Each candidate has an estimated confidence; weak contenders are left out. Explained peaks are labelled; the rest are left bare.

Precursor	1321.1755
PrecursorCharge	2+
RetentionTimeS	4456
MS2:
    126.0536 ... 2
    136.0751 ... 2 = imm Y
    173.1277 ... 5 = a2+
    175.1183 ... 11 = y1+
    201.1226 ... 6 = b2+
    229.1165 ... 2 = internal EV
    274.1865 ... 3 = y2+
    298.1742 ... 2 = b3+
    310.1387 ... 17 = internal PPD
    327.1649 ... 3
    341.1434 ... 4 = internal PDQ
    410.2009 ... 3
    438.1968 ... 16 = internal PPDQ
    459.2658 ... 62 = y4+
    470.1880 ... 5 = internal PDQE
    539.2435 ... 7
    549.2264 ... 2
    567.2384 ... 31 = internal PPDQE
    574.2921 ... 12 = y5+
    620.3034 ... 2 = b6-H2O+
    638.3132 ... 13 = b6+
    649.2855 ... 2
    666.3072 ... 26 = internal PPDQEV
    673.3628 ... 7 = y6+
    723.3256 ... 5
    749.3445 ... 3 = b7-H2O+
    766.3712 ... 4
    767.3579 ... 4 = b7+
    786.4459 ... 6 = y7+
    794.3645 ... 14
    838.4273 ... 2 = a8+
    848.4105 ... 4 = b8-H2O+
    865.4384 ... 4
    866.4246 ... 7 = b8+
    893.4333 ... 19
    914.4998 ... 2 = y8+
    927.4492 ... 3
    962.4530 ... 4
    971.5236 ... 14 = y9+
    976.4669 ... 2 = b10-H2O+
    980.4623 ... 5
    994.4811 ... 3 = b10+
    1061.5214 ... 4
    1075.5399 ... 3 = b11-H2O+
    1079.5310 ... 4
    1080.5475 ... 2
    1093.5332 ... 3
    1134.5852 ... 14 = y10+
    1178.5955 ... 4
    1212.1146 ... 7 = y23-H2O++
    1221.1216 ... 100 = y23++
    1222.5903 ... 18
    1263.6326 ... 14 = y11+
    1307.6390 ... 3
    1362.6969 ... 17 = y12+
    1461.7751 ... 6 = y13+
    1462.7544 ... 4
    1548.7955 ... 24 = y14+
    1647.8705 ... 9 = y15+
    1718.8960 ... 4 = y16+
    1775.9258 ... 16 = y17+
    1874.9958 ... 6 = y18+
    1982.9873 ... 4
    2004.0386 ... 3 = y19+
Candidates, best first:
1. SLPPDQEVGAVSVVEYGQLVDGQVR (prob. 99%)
Formula: C115H185N31O40 | Error: -1.2 ppm | Backbone bonds with an ion: 20 of 24 | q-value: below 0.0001 | From protein: Purple acid phosphatase (Dmel\CG1637, X2JB52) | Protein positions: 62-86 | Protein's organism: Drosophila melanogaster | Order not shown by the fragments: S1-L2, P4-Q6, G22-Q23

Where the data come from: The biological source of the sample is Drosophila melanogaster. Cleaved with trypsin. Mass spectrometer: Q Exactive. Fragmentation method: HCD.